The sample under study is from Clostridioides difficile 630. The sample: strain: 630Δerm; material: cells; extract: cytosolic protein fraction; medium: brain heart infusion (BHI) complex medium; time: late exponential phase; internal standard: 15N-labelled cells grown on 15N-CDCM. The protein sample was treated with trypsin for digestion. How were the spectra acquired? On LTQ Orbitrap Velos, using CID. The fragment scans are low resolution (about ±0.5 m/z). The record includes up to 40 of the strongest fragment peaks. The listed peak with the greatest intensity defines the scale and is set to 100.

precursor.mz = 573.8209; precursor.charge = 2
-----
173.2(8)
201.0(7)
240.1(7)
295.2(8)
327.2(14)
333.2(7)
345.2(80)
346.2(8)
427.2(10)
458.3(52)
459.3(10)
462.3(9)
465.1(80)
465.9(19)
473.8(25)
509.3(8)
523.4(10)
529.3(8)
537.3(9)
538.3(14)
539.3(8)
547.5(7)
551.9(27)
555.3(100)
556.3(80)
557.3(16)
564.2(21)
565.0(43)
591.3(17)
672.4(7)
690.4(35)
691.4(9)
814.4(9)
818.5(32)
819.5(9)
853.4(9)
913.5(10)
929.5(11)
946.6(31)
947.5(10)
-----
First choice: TVQKVEEVSK (99%)
Elemental formula: C49H87N13O18; Mass error: -1.7 ppm; Backbone bonds with an ion: 8 of 9; Protein match: ABC-type transport system, iron-family extracellular solute-binding protein (CD630_29990, Q184J0); Organism: Clostridioides difficile
Identified fragments: a2 at 173.2; b2 at 201.0; y3 at 333.2; y4 at 462.3; y8(2+) at 473.8; y9(2+) at 523.4; b5-H2O at 538.3; parent-H2O(2+) at 565.0; y5 at 591.3; y6-H2O at 672.4; y6 at 690.4; y6 iso1 at 691.4; b7 at 814.4; y7 at 818.5; y7 iso1 at 819.5; b8 at 913.5; y8-NH3 at 929.5; y8 at 946.6; y8 iso1 at 947.5